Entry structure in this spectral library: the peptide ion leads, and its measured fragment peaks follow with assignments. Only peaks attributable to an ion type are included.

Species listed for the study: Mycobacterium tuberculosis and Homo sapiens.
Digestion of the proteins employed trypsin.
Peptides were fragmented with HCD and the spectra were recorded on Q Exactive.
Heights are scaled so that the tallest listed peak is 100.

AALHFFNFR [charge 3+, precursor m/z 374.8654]
110.071 100 immonium H
115.087 30 a2
120.081 47 immonium F
143.081 9 b2
158.092 6 y1-NH3
175.119 18 y1
223.155 10 int(LH-CO)
251.150 26 int(LH)
257.139 16 int(HF-CO)
285.134 22 int(HF)
304.176 8 y2-H2O
305.159 6 y2-NH3
322.186 20 y2
398.219 7 int(LHF)
419.203 6 y3-NH3
434.216 39 y6^2
436.230 11 y3
583.298 37 y4
713.341 5 y5-NH3
730.365 80 y5
867.424 8 y6
Probability correct: 99%

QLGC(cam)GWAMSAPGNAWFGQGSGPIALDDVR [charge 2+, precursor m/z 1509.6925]
120.080 13 immonium F
133.043 12 immonium C(cam)
159.091 19 immonium W
175.118 41 y1
242.149 12 b2
274.186 100 y2
299.169 11 b3
389.213 27 y3
442.172 14 b4-NH3
499.192 30 b5-NH3
504.244 16 y4
617.324 23 y5
685.273 61 b6-NH3
688.361 39 y6
702.297 12 b6
756.311 66 b7-NH3
773.342 13 b7
887.342 12 b8-NH3
898.500 15 y8
955.525 24 y9
1042.556 11 y10
1062.446 11 b10
1099.570 32 y11
1284.652 40 y13
1431.720 23 y14
1501.205 16 precursor-NH3^2
1617.784 11 y15
1956.953 32 y19
Probability correct: 99%

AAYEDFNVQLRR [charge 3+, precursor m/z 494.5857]
101.071 5 immonium Q
112.087 5 immonium R-NH3
115.086 35 a2
120.080 14 immonium F
136.075 100 immonium Y
143.081 17 b2
175.118 22 y1
207.112 10 int(AY-CO)
235.106 7 int(AY)
262.117 4 int(FN)
265.117 14 int(YE-CO)
293.112 6 int(YE)
393.238 4 y6^2
408.138 4 int(YED)
427.275 3 y3-NH3
466.772 42 y7^2
524.286 31 y8^2
555.334 7 y4-NH3
579.801 8 y9-H2O^2
588.807 34 y9^2
654.403 4 y5-NH3
670.338 35 y10^2
705.856 8 y11^2
768.442 4 y6-NH3
1030.539 3 y8-NH3
Probability correct: 99%

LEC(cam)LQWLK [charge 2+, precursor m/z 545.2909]
101.071 18 immonium Q
102.055 21 immonium E
129.102 31 y1-H2O
130.086 26 y1-NH3
133.043 29 immonium C(cam)
147.112 44 y1
159.091 19 immonium W
215.139 100 a2
242.150 16 int(LQ)
243.133 37 b2
246.127 23 int(C(cam)L-CO)
260.196 20 y2
274.121 19 int(C(cam)L)
385.153 11 b3-H2O
402.180 47 int(C(cam)LQ)
403.167 15 b3
428.228 13 int(LQW)
446.275 38 y3
557.309 18 y4-NH3
574.335 20 y4
687.417 19 y5
847.448 48 y6
976.491 22 y7
Probability correct: 99%

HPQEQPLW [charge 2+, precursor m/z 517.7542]
101.071 16 immonium Q
102.055 15 immonium E
110.071 26 immonium H
159.091 38 immonium W
205.096 60 y1
235.118 43 b2
310.641 22 b5^2
345.165 40 b3-H2O
483.216 16 int(PQEQ)
492.217 16 b4
509.244 21 precursor-NH3^2
602.265 31 b5-H2O
620.275 100 b5
812.400 12 b7-H2O
Probability correct: 99%